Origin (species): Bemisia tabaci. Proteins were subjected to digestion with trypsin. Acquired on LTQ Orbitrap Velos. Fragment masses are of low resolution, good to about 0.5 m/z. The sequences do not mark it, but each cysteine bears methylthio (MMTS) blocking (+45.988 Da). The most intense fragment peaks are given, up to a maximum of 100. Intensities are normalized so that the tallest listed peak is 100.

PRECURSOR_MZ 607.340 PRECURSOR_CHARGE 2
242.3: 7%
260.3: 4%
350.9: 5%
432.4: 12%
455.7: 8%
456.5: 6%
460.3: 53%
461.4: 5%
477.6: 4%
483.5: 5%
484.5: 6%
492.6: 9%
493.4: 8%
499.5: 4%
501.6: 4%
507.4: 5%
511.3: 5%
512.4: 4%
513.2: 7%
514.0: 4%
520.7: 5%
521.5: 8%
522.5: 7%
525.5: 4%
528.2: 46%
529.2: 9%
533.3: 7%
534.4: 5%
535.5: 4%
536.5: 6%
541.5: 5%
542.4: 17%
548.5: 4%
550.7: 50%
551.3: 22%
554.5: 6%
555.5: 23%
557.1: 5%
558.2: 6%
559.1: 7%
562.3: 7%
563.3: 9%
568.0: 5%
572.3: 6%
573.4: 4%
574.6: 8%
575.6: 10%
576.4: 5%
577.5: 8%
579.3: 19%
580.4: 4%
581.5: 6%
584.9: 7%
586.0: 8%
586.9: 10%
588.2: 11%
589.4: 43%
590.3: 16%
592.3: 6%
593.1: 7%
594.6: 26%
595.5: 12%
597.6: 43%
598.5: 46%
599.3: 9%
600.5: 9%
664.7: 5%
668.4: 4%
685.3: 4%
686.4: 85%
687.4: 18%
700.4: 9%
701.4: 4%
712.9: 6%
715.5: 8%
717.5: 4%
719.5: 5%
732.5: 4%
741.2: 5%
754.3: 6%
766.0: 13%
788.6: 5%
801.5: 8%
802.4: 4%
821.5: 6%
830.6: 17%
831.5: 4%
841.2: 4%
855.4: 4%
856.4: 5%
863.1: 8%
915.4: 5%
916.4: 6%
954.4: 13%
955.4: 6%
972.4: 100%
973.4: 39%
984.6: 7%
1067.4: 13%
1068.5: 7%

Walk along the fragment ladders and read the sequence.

With a charge of 2+, the precursor at m/z 607.340 amounts to 1212.665 Da as a neutral molecule.

From the C-terminus, the y series, with water plus one proton (19.018) as its origin:
y ion 460.3: +441.3 = an unassigned stretch
y ion 589.4: +129.1 = E
y ion 686.4: +97.0 = P
y ion 801.5: +115.1 = D
y ion 915.4: +113.9 = N
y ion 972.4: +57.0 = G
Whole peptide (MH+) minus the last y ion: 241.3 = a gap consistent with K/Q + L/I

b ladder as read from the N-terminus, with a proton (1.007) as the base:
b ion 528.2: +527.2 = an unassigned stretch
b ion 754.3: +226.1 = a gap consistent with E + P, or L/I + L/I
b ion 954.4: +200.1 = a gap consistent with A + E, or L/I + S, or T + V
b ion 1067.4: +113.0 = L/I
Taking water and the last b ion from MH+ leaves 128.3 = K/Q

That gives {241.3}GNDPE{200.1}L(K/Q); these steps do not settle the rest. L = Leu or Ile.

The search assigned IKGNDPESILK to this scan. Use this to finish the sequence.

Gap 241.3 -> IK (241.179)
Gap 200.1 -> SI (200.116)
Total: 1212.671 Da calculated, 1212.665 Da from the precursor.

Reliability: 99%
Fragment annotation:
- y(4), 460.3
- y(5) +E, 589.4
- y(6) +P, 686.4
- y(7) +D, 801.5
- y(8) +N, 915.4
- y(9) +G, 972.4
- y(10)^2 +K, 550.7
- b(5), 528.2
- b(7) +PE, 754.3
- b(9) +SI, 954.4
- b(10) +L, 1067.4
- y(5)-NH3, 572.3
- y(6)-H2O, 668.4
- b(5)-NH3, 511.3
- parent-H2O^2, 598.5
- y(4) M+1, 461.4
- b(5) M+1, 529.2
- y(5) M+1, 590.3
- y(6) M+1, 687.4
- y(7) M+1, 802.4
- y(9) M+1, 973.4
- b(10) M+1, 1068.5